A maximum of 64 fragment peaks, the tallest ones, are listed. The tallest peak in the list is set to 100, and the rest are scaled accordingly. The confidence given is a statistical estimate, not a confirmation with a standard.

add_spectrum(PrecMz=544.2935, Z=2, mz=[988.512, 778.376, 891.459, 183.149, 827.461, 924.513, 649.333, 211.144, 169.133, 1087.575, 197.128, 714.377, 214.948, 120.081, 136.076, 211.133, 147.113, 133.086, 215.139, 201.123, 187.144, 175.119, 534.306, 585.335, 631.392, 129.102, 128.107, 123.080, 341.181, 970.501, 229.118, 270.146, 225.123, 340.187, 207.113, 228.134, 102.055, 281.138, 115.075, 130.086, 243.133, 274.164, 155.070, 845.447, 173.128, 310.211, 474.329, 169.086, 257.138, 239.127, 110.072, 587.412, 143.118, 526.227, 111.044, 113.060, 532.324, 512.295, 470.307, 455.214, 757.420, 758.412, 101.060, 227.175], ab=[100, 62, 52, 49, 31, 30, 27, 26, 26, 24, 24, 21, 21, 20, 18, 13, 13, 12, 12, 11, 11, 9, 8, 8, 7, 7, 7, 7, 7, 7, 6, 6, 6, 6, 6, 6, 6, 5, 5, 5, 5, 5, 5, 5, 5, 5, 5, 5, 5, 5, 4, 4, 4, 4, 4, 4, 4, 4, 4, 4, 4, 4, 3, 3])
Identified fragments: 175.119 = y1 +R; 534.306 = y4 +LM(ox)V; 649.333 = y5 +D; 778.376 = y6 +Q(deam); 891.459 = y7 +L; 988.512 = y8 +P; 197.128 = b2 +VP; 310.211 = b3 +L; 470.307 = y4-64; 585.335 = y5-64; 714.377 = y6-64; 827.461 = y7-64; 924.513 = y8-64; 970.501 = y8-18; 169.133 = a2; 512.295 = prec-64(2+); 1087.575 = prec; 340.187 = internal-PLQ(deam); 455.214 = internal-PLQ(deam)D
Match: VPLQ(deam)DLM(ox)VR
Confidence in the match: 99%
Other contenders: n/a
Mods: deamidation on Q4 and oxidation on M7
Precursor error: -1.7 ppm
Intensity explained: 54%
Backbone bonds with an ion: 6 of 8
Organism: Homo sapiens

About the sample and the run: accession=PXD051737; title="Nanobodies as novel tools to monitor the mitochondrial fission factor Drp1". Taxon: Homo sapiens. The sample: strain: U2OS; material: cell lysate pull-down (bound fraction); extract: nanotrap immunoprecipitation. The digest was prepared with trypsin. Spectra were acquired on Q Exactive HF. Fragment m/z values are singly charged equivalents where a charge could be assigned, and as recorded otherwise.